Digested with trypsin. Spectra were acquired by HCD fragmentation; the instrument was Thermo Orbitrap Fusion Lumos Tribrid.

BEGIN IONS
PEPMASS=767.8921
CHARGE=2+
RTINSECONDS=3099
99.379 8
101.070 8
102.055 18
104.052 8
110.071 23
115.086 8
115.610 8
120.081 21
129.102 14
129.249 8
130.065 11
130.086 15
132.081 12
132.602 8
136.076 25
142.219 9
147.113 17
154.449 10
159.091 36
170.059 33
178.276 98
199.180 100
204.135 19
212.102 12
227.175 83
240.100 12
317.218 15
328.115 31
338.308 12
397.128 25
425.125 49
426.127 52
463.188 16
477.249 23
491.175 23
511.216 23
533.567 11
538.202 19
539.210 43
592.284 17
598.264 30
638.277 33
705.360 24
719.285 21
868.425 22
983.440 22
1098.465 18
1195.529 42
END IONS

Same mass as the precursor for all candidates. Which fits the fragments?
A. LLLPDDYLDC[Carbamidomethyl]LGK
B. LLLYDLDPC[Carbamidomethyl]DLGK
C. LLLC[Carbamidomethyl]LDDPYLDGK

Choice A (LLLPDDYLDC[Carbamidomethyl]LGK). Series b and y, matched ions: 12 for A, 7 for B and 5 for C.

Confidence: 0.99
Fragment assignments: y1-H2O (129.102), y1-NH3 (130.086), immonium Y (136.076), y1 (147.113), a2 (199.180), y2 (204.135), b2 (227.175), y3 (317.218), internal PDD (328.115), y4 (477.249), internal PDDY (491.175), y5 (592.284), y10++ (598.264), y6 (705.360), internal PDDYLD (719.285), y7 (868.425), y8 (983.440), y9 (1098.465), y10 (1195.529)